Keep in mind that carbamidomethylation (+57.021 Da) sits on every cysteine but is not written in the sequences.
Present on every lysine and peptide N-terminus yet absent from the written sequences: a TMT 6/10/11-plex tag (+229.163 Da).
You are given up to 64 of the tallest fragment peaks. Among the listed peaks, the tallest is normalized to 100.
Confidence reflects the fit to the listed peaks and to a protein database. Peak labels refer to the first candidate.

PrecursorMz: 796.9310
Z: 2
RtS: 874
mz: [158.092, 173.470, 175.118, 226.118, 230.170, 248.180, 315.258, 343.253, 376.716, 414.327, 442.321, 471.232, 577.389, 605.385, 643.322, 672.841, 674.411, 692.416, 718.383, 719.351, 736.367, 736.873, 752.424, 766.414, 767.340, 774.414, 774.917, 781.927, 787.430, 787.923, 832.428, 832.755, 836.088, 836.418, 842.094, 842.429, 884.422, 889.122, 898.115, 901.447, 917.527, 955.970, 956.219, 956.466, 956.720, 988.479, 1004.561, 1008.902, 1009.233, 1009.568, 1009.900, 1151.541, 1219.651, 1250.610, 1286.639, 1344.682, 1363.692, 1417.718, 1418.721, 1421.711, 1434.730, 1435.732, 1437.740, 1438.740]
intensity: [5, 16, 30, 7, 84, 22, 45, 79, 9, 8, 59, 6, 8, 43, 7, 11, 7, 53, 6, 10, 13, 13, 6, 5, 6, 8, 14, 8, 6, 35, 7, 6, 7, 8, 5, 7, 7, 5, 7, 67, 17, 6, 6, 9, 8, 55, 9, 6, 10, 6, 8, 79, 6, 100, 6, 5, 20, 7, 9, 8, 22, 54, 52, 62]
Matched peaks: 175.118 y1; 901.447 y8; 988.479 y9; 1151.541 y10; 1250.610 y11; 343.253 b1; 442.321 b2; 605.385 b3; 692.416 b4; 917.527 b6; 1004.561 b7; 1219.651 b9; 158.092 y1-NH3; 471.232 y4-NH3; 884.422 y8-NH3; 674.411 b4-H2O; 315.258 a1; 414.327 a2; 577.389 a3; 787.923 prec-H2O^2+; 226.118 internal PQ; 230.170 cleaved tag
Putative peptide: IVYSPQSTNQAR
Estimated confidence: 99%
Close rivals: n/a
Modifications: only the fixed ones; Formula: C66[13C]4H114N19[15N]O22; Calculated mass: 1591.8521 Da; Precursor error: -2.9 ppm; Bonds covered: 8 of 11; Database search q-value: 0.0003; Protein match: Importin N-terminal domain-containing protein (CTHT_0048410, G0SB02); Position in protein: 33-44; Taxon: Chaetomium thermophilum

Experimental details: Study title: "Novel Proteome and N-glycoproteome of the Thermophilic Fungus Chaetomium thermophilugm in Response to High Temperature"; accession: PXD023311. Material from Thermochaetoides thermophila was analysed. Experimental condition: strain: CGMCC 3.17990; material: mycelium; medium: CCM medium; time: 3 days growth; temperature: 30, 50 and 55 °C mixed in one TMT set; fraction: 6. The protease used was trypsin. Measured on Q Exactive Plus (HCD).